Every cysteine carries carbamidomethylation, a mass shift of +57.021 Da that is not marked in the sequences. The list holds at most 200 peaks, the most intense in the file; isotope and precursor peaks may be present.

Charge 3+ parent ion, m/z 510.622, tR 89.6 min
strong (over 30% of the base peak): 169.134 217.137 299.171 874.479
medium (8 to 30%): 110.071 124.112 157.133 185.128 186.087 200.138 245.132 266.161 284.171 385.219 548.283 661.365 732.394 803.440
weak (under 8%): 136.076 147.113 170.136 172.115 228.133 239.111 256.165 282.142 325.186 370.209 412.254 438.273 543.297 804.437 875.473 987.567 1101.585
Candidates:
- LMLANLAAALYTHK (99%)
Modifications: none | Theoretical neutral mass: 1528.8436 Da | Bonds covered: 10 of 13 | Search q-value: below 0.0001 | Measured neutral mass: 1528.844 Da
Matched peaks: 110.071 immonium H, 136.076 immonium Y, 147.113 y1, 157.133 int LA-CO, 185.128 int LA, 186.087 int AN, 200.138 int NL-CO, 217.137 a2, 228.133 int NL, 239.111 int TH, 245.132 b2, 256.165 int LAA, 266.161 y2-H2O, 284.171 y2, 299.171 int LAN, 370.209 int ANLA, 385.219 y3, 412.254 int LANL, 543.297 b5, 548.283 y4, 661.365 y5, 732.394 y6, 803.440 y7, 804.437 y7 13C, 874.479 y8, 987.567 y9

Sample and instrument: Taxonomy: Microbacterium sp. Experimental condition: strain: HG3. Digestion protease: trypsin. Tandem mass spectra were obtained on Q Exactive HF.